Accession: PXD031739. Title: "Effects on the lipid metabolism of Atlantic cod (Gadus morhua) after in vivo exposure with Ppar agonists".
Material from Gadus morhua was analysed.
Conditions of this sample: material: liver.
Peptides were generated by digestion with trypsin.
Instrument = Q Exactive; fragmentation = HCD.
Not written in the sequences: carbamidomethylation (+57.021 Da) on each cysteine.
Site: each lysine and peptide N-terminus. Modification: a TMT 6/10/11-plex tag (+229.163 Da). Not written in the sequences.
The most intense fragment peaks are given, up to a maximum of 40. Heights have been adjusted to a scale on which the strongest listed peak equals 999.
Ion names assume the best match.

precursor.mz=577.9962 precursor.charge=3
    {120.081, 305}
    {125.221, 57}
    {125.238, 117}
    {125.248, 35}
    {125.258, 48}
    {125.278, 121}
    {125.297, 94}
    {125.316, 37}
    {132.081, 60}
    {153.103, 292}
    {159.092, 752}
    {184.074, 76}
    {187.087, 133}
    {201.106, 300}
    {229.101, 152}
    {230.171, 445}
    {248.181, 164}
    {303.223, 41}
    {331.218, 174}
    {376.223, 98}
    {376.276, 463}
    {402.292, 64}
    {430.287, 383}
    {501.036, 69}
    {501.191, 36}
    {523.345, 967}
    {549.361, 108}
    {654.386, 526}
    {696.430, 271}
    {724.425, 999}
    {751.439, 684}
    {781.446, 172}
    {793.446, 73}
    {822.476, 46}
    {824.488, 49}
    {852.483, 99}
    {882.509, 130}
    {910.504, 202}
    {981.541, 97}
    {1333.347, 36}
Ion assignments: {"y1 +K": 376.276, "y2 +F": 523.345, "y3 +M": 654.386, "y4 +P": 751.439, "y4++": 376.223, "y5 +A": 822.476, "b1 +T": 331.218, "b2 +V": 430.287, "b4 +FF": 724.425, "b5 +W": 910.504, "b6 +A": 981.541, "a1": 303.223, "a2": 402.292, "a3": 549.361, "a4": 696.430, "a5": 882.509, "PM-CO internal": 201.106, "PM internal": 229.101, "imm. F": 120.081, "imm. W": 159.092, "whole tag": 230.171}
Match: TVFFWAPMFK (confidence 99%)
PTMs: only the fixed ones
Monoisotopic mass: 1730.9624 Da
Precursor mass error: +2.5 ppm
Explained intensity: 80%
Neutral mass: 1730.967 Da
Order not shown by the fragments: none